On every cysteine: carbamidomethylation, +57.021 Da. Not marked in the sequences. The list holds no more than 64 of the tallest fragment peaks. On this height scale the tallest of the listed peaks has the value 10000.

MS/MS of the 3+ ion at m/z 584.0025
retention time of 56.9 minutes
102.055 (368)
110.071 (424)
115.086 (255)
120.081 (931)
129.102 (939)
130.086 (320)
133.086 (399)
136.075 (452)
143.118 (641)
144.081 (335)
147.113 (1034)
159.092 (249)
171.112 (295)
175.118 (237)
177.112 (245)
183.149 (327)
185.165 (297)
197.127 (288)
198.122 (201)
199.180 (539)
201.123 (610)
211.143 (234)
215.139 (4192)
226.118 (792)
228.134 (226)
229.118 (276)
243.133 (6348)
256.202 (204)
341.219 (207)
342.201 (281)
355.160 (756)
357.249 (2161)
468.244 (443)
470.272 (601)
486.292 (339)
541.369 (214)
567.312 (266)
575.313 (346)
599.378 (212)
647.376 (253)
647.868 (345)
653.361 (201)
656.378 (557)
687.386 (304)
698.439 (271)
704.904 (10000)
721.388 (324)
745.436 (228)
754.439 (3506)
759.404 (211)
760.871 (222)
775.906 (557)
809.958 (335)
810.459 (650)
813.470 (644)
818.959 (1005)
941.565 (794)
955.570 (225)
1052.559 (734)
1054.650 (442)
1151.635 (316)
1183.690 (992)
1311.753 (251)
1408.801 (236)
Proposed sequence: LEVPQEIKDVIEPIK [secure, 99%]
Elemental formula: C80H136N18O25; Monoisotopic mass: 1748.9924 Da; Explained intensity: 83%; Taxon: Homo sapiens; Stretches of unproven order: P13-I14
Assigned peaks:
102.055: imm(E)
129.102: y1-18
130.086: y1-17
147.113: y1
183.149: int PI-28
197.127: int VP
198.122: int PQ-28
201.123: int EV-28
211.143: int PI
215.139: a2
226.118: int PQ
229.118: int EV
243.133: b2
342.201: b3
355.160: int PQE
357.249: y3
468.244: int PQEI
470.272: y12^3+
486.292: y4
567.312: b5
599.378: y5
647.376: y11-18^2+
647.868: y11-17^2+
656.378: y11^2+
698.439: y6
704.904: y12^2+
745.436: y13-18^2+
754.439: y13^2+
809.958: y14-18^2+
810.459: y14-18^2+ isotope
813.470: y7
818.959: y14^2+
941.565: y8
1052.559: b9
1054.650: y9
1151.635: b10
1183.690: y10
1311.753: y11
1408.801: y12

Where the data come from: The biological source of the sample is Homo sapiens. Recorded for this sample: clinical group: histologically normal; time: fetal; material: brain; extract: SDS-PAGE gel protein fractionation; method: gel fractionation, LTQ Orbitrap Velos; fraction: 11. The proteins underwent trypsin digestion. How were the ions fragmented? By HCD.